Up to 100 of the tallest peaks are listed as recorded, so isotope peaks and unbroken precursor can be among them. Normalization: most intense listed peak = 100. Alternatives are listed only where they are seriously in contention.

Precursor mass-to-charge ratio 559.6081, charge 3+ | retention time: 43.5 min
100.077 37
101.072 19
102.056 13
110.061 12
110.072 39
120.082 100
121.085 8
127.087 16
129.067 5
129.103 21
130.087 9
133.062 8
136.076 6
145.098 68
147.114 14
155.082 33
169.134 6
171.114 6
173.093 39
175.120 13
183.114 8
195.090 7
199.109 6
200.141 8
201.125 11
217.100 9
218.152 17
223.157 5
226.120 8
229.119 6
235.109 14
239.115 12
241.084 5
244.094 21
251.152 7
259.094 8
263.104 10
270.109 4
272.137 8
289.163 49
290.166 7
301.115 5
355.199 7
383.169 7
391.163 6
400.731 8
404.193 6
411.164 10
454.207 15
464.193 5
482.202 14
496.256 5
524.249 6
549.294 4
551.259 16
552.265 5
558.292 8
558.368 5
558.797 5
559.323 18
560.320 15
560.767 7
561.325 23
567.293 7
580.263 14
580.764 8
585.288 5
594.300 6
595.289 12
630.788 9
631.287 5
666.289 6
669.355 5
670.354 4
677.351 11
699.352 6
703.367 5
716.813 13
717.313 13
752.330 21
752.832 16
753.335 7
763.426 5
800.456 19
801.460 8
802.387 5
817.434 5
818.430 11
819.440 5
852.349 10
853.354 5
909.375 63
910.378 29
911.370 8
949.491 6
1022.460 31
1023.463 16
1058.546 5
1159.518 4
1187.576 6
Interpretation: FDQVEEEPEKVEAK [high]
Modified residues: none
Elemental formula: C73H113N17O28
Error: +5.0 ppm
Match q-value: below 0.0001
Protein match: Cation efflux protein transmembrane domain-containing protein (CAALFM_C104980CA, A0A1D8PDG5)
Position in protein: 483-496
Species: Candida albicans
Measured neutral mass: 1675.802 Da
Residues whose order the peaks leave open: F1-D2, P8-E12
Fragment matches: [(101.072, "immonium Q"), (102.056, "immonium E"), (120.082, "immonium F"), (121.085, "immonium F iso1"), (129.103, "y1-H2O"), (130.087, "y1-NH3"), (147.114, "y1"), (200.141, "y2-H2O"), (201.125, "y2-NH3"), (218.152, "y2"), (235.109, "a2"), (263.104, "b2"), (355.199, "PEK internal"), (391.163, "b3"), (400.731, "y7^2"), (585.288, "y10-H2O^2"), (594.300, "y10^2"), (699.352, "y12-NH3^2"), (800.456, "y7"), (801.460, "y7 iso1"), (1058.546, "y9"), (1187.576, "y10")]

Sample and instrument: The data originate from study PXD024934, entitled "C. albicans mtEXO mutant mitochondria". Sample origin: Candida albicans. The sample: material: isolated mitochondria; extract: FASP trypsin digest. Digestion of the proteins employed trypsin. Fragmentation by HCD; spectra measured on LTQ Orbitrap Elite.